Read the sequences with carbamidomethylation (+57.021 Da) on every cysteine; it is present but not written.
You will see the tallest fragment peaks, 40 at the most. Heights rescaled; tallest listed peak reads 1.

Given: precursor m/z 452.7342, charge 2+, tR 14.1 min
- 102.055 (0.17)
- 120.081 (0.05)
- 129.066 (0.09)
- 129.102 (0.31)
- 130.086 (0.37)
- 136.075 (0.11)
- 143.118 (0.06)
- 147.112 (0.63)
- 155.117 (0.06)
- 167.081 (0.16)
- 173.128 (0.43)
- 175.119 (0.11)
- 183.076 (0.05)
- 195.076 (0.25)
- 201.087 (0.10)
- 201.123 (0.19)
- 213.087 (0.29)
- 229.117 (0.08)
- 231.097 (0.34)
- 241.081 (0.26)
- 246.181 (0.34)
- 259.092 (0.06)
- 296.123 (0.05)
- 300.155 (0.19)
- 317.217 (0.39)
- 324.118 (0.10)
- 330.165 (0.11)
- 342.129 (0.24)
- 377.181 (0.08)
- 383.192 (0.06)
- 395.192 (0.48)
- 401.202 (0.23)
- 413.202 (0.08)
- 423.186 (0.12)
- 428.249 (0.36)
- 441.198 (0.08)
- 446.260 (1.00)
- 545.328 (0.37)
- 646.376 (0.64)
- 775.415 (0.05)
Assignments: 147.112 -> y1 +K, 246.181 -> y2 +V, 317.217 -> y3 +A, 446.260 -> y4 +E, 545.328 -> y5 +V, 646.376 -> y6 +T, 775.415 -> y7 +E, 259.092 -> b2 +EE, 129.102 -> y1-H2O, 130.086 -> y1-NH3, 428.249 -> y4-H2O, 241.081 -> b2-H2O, 342.129 -> b3-H2O, 441.198 -> b4-H2O, 102.055 -> a1, 231.097 -> a2, 173.128 -> internal TV-CO, 183.076 -> internal EA-H2O, 201.087 -> internal EA, 201.123 -> internal TV, 229.117 -> internal VE, 300.155 -> internal VEA, 330.165 -> internal ETV, 401.202 -> internal TVEA
Best match: EETVEAVK
Confidence: 99%
Modifications: none | Chemical formula: C38H65N9O16 | Monoisotopic mass: 903.4549 Da | Precursor mass error: -1.2 ppm | Backbone bonds with an ion: 7 of 7 | Measured neutral mass: 903.454 Da | Order taken from the database: none

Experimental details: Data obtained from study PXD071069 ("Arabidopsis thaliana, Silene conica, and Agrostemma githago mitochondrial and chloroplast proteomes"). Recorded for this sample: organism: Arabidopsis thaliana; strain: Col-0; material: purified chloroplasts from rosette leaves; time: about 9 weeks after sowing; medium: potting mix, short day (10 h light); extract: PreOmics iST lysis, S-trap tryptic digest. Protease for the digest: trypsin. The peptide ions were fragmented by HCD; the mass spectrometer was Q Exactive HF.